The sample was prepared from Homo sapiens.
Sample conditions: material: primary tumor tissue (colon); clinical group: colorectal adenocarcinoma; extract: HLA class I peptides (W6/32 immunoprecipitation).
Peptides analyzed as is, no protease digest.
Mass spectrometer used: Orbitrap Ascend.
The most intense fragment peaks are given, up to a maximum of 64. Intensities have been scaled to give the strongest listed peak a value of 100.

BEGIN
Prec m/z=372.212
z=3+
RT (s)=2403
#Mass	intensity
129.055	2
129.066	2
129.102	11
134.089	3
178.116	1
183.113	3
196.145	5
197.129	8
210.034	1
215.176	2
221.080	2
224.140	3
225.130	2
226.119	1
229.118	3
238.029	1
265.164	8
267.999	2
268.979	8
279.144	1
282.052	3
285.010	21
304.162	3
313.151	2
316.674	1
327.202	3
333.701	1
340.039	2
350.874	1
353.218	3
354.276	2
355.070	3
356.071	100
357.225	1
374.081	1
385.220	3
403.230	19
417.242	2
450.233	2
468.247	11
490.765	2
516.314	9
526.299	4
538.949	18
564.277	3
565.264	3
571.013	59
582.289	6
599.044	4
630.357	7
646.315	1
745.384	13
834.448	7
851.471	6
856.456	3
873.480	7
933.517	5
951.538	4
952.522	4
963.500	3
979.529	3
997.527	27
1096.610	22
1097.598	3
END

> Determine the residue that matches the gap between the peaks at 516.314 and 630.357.
Observed difference: 114.043. Matching residue: asparagine (N). Residue mass: 114.043.

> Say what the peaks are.
403.230 = y3+ +REV; 516.314 = y4+ +L; 630.357 = y5+ +N; 745.384 = y6+ +D; 873.480 = y7+ +K; 229.118 = y2-H2O+; 385.220 = y3-H2O+; 856.456 = y7-NH3+; 224.140 = b2-H2O+; 353.218 = b3-NH3+; 468.247 = b4-NH3+; 582.289 = b5-NH3+; 851.471 = b7-NH3+; 979.529 = b8-H2O+; 490.765 = b8-NH3++

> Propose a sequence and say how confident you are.
QIKDNLREV (99%)

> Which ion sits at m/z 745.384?
m/z 745.384 corresponds to y6+, i.e. the last 6 residues (DNLREV), charge 1+.

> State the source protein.
Nuclear receptor coactivator 4 (NCOA4, Q13772), residues 40 to 48.